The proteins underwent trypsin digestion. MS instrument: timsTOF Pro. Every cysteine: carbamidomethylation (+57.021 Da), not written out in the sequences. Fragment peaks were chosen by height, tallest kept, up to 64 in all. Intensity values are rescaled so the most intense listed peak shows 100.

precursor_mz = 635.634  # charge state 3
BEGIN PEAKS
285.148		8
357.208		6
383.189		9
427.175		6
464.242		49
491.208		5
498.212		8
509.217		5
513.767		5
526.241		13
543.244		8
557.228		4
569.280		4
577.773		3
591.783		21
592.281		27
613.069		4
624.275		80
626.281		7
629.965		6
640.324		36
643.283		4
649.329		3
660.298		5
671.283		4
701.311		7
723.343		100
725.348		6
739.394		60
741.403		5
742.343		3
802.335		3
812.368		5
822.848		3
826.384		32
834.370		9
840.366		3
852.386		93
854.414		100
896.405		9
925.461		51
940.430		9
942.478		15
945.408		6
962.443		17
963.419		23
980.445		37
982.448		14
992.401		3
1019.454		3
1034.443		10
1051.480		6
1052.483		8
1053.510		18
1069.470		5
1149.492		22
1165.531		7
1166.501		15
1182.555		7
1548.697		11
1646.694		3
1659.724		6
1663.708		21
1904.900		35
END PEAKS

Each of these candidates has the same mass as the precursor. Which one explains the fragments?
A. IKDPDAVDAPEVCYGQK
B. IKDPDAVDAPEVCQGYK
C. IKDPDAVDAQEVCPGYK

Choice C, IKDPDAVDAQEVCPGYK.

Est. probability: 99%
What each peak is: b8 = 854.414; y6 = 723.343; y7 = 852.386; y5 = 624.275; b7 = 739.394; b9 = 925.461; y4 = 464.242; y8 = 980.445; b6 = 640.324; prec = 1904.900; b11++ isotope = 592.281; y8-NH3 = 963.419; y10-NH3 = 1149.492; y15 = 1663.708; b11++ = 591.783; b10 = 1053.510; y8-H2O = 962.443; y10 = 1166.501; y9++ = 526.241; y14 = 1548.697; y9-NH3 = 1034.443; internal PDAV = 383.189; y7-H2O = 834.370; y16++ = 896.405; internal PDAVD = 498.212; b5++ = 285.148; b11-NH3 = 1165.531; b11 = 1182.555; prec-NH3+++ = 629.965; b3 = 357.208; y9 = 1051.480; y12-NH3++ = 660.298; b5 = 569.280; y15-NH3 = 1646.694